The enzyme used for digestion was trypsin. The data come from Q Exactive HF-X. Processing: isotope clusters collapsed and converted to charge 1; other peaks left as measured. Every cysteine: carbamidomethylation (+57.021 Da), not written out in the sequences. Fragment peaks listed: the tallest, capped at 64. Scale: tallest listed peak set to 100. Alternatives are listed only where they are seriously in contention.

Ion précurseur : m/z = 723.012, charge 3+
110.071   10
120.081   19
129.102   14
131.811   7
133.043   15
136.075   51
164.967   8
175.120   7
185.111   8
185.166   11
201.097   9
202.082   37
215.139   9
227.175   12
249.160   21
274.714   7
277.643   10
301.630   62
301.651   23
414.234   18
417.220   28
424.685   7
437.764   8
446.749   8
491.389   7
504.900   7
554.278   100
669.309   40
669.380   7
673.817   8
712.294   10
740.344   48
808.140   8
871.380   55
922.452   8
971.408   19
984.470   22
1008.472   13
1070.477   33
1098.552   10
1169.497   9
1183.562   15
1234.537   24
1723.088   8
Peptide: SNYEADKYVLIMAN(deam)HGGGAR, 99%
Mods: deamidation on N14
Bonds covered: 10 of 19
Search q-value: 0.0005
Precursor neutral mass: 2166.014 Da
Residues whose order the peaks leave open: S1-N2, Y3-Y8, G16-A19
Marked peaks: y1 175.120, y5 417.220, y6 554.278, y6++ 277.643, y7 669.309, y8 740.344, y9 871.380, y10 984.470, b2 202.082, b8 971.408, b9 1070.477, b10 1183.562, internal-LI 227.175, immonium H 110.071, immonium Y 136.075